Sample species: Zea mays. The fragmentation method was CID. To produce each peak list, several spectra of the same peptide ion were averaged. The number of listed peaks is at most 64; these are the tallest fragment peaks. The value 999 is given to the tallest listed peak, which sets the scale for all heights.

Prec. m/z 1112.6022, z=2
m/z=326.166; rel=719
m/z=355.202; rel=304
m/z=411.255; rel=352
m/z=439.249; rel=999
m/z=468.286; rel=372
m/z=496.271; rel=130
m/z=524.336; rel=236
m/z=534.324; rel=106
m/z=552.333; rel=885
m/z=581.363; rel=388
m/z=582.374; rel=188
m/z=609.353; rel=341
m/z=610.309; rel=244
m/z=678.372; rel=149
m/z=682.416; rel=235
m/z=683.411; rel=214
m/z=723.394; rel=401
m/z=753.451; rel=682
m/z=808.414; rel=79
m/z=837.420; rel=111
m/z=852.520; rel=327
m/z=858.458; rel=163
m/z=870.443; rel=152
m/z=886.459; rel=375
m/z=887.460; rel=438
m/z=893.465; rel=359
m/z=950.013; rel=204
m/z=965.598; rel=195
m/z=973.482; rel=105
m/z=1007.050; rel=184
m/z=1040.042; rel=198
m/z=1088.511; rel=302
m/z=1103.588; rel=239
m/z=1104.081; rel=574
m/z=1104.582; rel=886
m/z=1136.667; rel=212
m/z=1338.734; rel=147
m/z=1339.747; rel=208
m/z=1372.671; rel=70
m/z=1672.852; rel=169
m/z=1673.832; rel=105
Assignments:
mz,ion
326.166,b3
355.202,y3
411.255,a4
439.249,b4
468.286,y4
524.336,a5
534.324,b5-18
552.333,b5
581.363,y5
582.374,y5 isotope
609.353,b6
682.416,y6
683.411,y6 isotope
723.394,b7
753.451,y7
808.414,y15(2+)
852.520,y8
858.458,a8
886.459,b8
893.465,y17(2+)
950.013,y18(2+)
965.598,y9
973.482,b9
1088.511,b10
1103.588,p-18(2+)
1104.081,p-17(2+)
1104.582,p-17(2+) isotope
1136.667,y11
1338.734,y13
1339.747,y13 isotope
1672.852,y16
1673.832,y16 isotope
Rank 1: PDLIIGNYSDGNLVATLLAHK
Confidence: 99%
Modifications: none
Theoretical neutral mass: 2223.1899 Da
Explained intensity: 87%
Cleavages seen: 15 of 20
Source protein: Sucrose synthase 1 (SH-1, P04712)
Taxon: Zea mays
Stretches of unproven order: P1-L3, G11-N12, A19-K21